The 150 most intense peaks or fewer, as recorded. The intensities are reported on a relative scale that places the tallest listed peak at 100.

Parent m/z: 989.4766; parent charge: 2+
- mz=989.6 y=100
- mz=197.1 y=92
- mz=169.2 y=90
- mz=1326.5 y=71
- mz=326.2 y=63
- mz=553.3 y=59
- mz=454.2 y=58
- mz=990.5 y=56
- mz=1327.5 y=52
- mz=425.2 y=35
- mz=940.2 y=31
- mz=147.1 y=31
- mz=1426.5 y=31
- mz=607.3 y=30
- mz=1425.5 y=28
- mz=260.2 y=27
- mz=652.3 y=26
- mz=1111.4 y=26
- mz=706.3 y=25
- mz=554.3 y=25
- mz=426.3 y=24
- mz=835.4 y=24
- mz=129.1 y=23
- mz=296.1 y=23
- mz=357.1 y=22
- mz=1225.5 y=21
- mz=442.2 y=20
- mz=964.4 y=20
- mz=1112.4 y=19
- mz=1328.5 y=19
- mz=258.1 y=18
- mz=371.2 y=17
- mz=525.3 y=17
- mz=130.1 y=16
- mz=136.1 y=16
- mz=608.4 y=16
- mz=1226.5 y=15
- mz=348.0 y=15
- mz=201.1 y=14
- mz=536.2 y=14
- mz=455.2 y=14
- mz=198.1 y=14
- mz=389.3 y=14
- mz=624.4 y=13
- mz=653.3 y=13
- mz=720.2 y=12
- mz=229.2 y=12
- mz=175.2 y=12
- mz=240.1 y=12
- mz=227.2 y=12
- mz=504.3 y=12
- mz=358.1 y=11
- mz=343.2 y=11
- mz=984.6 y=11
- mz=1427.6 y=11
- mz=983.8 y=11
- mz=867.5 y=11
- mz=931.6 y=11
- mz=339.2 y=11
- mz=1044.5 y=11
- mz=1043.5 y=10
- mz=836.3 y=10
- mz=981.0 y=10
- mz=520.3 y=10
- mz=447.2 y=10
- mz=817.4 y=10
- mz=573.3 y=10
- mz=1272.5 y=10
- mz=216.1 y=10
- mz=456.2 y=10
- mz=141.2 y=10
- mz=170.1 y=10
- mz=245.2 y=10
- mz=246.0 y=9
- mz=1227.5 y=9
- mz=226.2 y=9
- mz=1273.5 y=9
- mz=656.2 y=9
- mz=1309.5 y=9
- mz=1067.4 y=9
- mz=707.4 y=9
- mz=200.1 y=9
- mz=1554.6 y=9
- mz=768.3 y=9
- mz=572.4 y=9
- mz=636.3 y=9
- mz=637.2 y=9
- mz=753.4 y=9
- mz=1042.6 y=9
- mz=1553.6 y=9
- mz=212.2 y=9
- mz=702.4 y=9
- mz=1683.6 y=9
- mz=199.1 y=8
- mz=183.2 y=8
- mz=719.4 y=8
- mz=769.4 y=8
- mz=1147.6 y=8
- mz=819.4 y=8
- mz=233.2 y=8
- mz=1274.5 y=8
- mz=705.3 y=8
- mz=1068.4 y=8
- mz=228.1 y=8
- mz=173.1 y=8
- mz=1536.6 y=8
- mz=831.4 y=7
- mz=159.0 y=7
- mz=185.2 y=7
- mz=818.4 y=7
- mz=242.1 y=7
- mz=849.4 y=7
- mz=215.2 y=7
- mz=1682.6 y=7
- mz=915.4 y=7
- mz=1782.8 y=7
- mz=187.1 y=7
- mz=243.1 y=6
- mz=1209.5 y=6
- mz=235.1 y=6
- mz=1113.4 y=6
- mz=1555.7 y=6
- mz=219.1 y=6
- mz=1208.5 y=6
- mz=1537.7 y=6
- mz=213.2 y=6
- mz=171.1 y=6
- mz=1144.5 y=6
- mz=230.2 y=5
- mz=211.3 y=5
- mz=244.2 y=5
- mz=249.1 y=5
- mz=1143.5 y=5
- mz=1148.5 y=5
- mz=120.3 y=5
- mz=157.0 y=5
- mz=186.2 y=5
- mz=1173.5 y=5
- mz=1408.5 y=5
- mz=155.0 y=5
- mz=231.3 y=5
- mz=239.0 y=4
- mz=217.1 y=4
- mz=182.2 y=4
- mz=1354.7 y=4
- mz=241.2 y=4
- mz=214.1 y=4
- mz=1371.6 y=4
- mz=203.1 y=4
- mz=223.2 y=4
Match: VPVEQVTNFEEVCDEIK (confident)
Theoretical neutral mass: 1976.9401 Da
Precursor mass error: -0.7 ppm
Intensity explained: 49%
Bond coverage: 16 of 16
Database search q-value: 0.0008
Species: Homo sapiens
Fragment matches:
- 129.1: y1-H2O
- 147.1: y1
- 169.2: a2
- 197.1: b2
- 242.1: y2-H2O
- 260.2: y2
- 296.1: b3
- 371.2: y3-H2O
- 389.3: y3
- 425.2: b4
- 504.3: y4
- 525.3: a5
- 536.2: b5-NH3
- 553.3: b5
- 554.3: b5 isotope
- 607.3: y5
- 608.4: y5 isotope
- 624.4: a6
- 652.3: b6
- 653.3: b6 isotope
- 706.3: y6
- 707.4: y6 isotope
- 753.4: b7
- 817.4: y7-H2O
- 835.4: y7
- 836.3: y7 isotope
- 849.4: b8-H2O
- 867.5: b8
- 940.2: y16^2+
- 964.4: y8
- 1111.4: y9
- 1112.4: y9 isotope
- 1143.5: b10
- 1208.5: y10-NH3
- 1225.5: y10
- 1226.5: y10 isotope
- 1272.5: b11
- 1273.5: b11 isotope
- 1309.5: y11-NH3
- 1326.5: y11
- 1327.5: y11 isotope
- 1354.7: b12-NH3
- 1371.6: b12
- 1408.5: y12-NH3
- 1425.5: y12
- 1426.5: y12 isotope
- 1553.6: y13
- 1554.6: y13 isotope
- 1682.6: y14
- 1683.6: y14 isotope

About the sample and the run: Sample organism: Homo sapiens. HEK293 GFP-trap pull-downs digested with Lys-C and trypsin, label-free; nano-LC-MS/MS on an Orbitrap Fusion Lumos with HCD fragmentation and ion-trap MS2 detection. Proteins were proteolysed with trypsin. MS/MS acquired on Orbitrap Fusion Lumos. The fragment scans are low resolution (about ±0.5 m/z).